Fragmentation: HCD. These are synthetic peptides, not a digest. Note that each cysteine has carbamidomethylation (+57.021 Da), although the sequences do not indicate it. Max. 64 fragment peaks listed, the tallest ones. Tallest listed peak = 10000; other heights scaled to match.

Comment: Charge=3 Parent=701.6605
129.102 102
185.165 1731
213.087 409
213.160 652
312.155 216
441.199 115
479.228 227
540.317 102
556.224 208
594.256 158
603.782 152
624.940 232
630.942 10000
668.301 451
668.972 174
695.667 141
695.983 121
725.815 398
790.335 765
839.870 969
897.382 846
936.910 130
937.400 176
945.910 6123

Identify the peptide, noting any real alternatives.
VIPDVEDEGARVNDDTCAK
Estimated confidence: 0.99
Alternative assignments: none found

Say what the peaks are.
y1-H2O at 129.102 | a2 at 185.165 | int PD at 213.087 | b2 at 213.160 | int PDV at 312.155 | int PDVE at 441.199 | y4 at 479.228 | int PDVED at 556.224 | y5 at 594.256 | y11²⁺ at 603.782 | y17³⁺ at 630.942 | y12²⁺ at 668.301 | precursor-NH3³⁺ at 695.983 | y13²⁺ at 725.815 | y14²⁺ at 790.335 | y15²⁺ at 839.870 | y16²⁺ at 897.382 | y17-H2O²⁺ at 936.910 | y17-NH3²⁺ at 937.400 | y17²⁺ at 945.910